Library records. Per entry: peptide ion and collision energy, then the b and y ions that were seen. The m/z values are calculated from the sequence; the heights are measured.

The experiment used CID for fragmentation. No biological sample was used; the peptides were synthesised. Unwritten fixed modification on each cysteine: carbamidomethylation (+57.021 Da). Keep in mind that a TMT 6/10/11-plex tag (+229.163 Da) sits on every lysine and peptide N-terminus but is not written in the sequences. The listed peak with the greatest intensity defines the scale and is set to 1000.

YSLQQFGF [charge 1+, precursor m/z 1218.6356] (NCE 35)
393.234; 70 (b1)
480.266; 90 (b2)
593.350; 160 (b3)
626.293; 20 (y5)
721.408; 390 (b4)
739.377; 20 (y6)
826.409; 10 (y7)
849.467; 720 (b5)
996.535; 630 (b6)
1053.557; 1000 (b7)

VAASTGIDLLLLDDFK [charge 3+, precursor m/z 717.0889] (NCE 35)
329.239; 36 (b1)
376.276; 875 (y1)
377.203; 107 (y4++)
400.276; 36 (b2)
471.313; 71 (b3)
490.287; 71 (y6++)
523.344; 482 (y2)
546.829; 36 (y7++)
558.345; 36 (b4)
603.371; 71 (y8++)
638.371; 411 (y3)
659.393; 71 (b5)
660.884; 89 (y9++)
753.398; 1000 (y4)
829.498; 71 (b7)
866.482; 464 (y5)
944.525; 89 (b8)
979.566; 125 (y6)
1057.609; 125 (b9)
1092.650; 18 (y7)
1170.693; 179 (b10)
1283.777; 54 (b11)

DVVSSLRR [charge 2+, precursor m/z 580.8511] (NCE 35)
175.119; 220 (y1)
331.220; 20 (y2)
345.197; 330 (b1)
408.756; 300 (y7++)
444.266; 80 (b2)
493.795; 330 (b7++)
531.336; 50 (y4)
543.334; 100 (b3)
618.368; 40 (y5)
630.366; 50 (b4)
717.437; 80 (y6)
816.505; 250 (y7)
830.482; 70 (b6)
986.583; 1000 (b7)

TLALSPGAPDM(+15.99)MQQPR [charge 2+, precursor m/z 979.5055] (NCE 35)
331.218; 118 (b1)
444.302; 294 (b2)
515.339; 529 (b3)
628.423; 647 (b4)
715.455; 1000 (b5)
806.365; 353 (y6)
869.529; 59 (b7)
940.567; 353 (b8)
1018.444; 235 (y8)
1146.503; 59 (y10)
1152.646; 412 (b10)
1243.556; 765 (y11)
1330.588; 294 (y12)
1443.672; 118 (y13)
1514.709; 59 (y14)

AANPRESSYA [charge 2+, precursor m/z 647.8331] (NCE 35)
253.118; 100 (y2)
301.207; 270 (b1)
340.150; 40 (y3)
356.667; 40 (y6++)
370.224; 260 (b5++)
372.244; 260 (b2)
405.193; 10 (y7++)
427.182; 180 (y4)
434.746; 310 (b6++)
462.215; 30 (y8++)
478.262; 160 (b7++)
486.287; 850 (b3)
497.733; 40 (y9++)
521.778; 300 (b8++)
583.340; 50 (b4)
603.309; 1000 (b9++)
712.326; 30 (y6)
739.441; 40 (b5)
809.379; 440 (y7)
923.422; 260 (y8)
955.516; 30 (b7)
994.459; 420 (y9)
1042.548; 50 (b8)
1205.611; 10 (b9)

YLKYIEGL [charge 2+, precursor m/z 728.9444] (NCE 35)
393.234; 60 (b1)
506.318; 40 (b2)
513.823; 320 (b4++)
570.365; 290 (b5++)
634.886; 1000 (b6++)
663.397; 170 (b7++)
863.576; 30 (b3)
951.571; 70 (y6)
1026.639; 20 (b4)
1064.655; 80 (y7)
1139.723; 20 (b5)

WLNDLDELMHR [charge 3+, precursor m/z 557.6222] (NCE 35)
175.119; 90 (y1)
222.113; 20 (y3++)
278.655; 60 (y4++)
312.178; 210 (y2)
343.176; 90 (y5++)
400.690; 110 (y6++)
416.250; 90 (b1)
443.218; 590 (y3)
457.232; 330 (y7++)
514.745; 50 (y8++)
529.334; 220 (b2)
643.377; 170 (b3)
685.345; 350 (y5)
748.874; 150 (b10++)
758.403; 1000 (b4)
800.372; 670 (y6)
871.488; 190 (b5)
913.456; 40 (y7)
986.514; 170 (b6)
1028.483; 20 (y8)
1115.557; 180 (b7)
1228.641; 30 (b8)
1359.682; 30 (b9)

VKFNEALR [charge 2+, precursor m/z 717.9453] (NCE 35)
288.203; 20 (y2)
329.239; 110 (b1)
359.240; 400 (y3)
474.308; 180 (b4++)
488.283; 30 (y4)
538.829; 380 (b5++)
553.830; 220 (y7++)
574.347; 1000 (b6++)
602.326; 90 (y5)
630.889; 1000 (b7++)
686.497; 570 (b2)
749.394; 210 (y6)
833.565; 70 (b3)
947.608; 150 (b4)
1076.651; 640 (b5)
1106.652; 270 (y7)
1147.688; 200 (b6)
1260.772; 620 (b7)

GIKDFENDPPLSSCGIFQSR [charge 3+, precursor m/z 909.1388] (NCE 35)
436.784; 100 (b4++)
537.278; 20 (y4)
574.839; 40 (b6++)
631.861; 30 (b7++)
674.838; 90 (y12++)
689.374; 1000 (b8++)
707.383; 20 (y6)
737.901; 20 (b9++)
786.427; 20 (b10++)
842.969; 20 (b11++)
867.414; 30 (y7)
872.561; 20 (b4)
886.485; 60 (b12++)
954.446; 20 (y8)
1041.478; 40 (y9)
1095.069; 20 (b16++)
1148.672; 10 (b6)
1154.562; 10 (y10)
1168.604; 10 (b17++)
1220.112; 20 (y19++)
1232.633; 10 (b18++)
1251.615; 30 (y11)
1276.149; 20 (b19++)
1348.668; 570 (y12)
1377.741; 60 (b8)
1853.849; 10 (y16)

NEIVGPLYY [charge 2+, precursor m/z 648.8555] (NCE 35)
345.145; 227 (y2)
555.281; 136 (y4)
586.340; 454 (b3)
612.303; 819 (y5)
685.408; 1000 (b4)
711.371; 409 (y6)
742.430; 227 (b5)
952.567; 819 (b7)
953.498; 318 (y8)
1115.630; 45 (b8)

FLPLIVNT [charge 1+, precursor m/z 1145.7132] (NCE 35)
377.239; 170 (b1)
490.323; 530 (b2)
559.345; 50 (y5)
587.375; 50 (b3)
656.398; 220 (y6)
700.460; 420 (b4)
769.482; 120 (y7)
813.544; 1000 (b5)
912.612; 860 (b6)
1026.655; 430 (b7)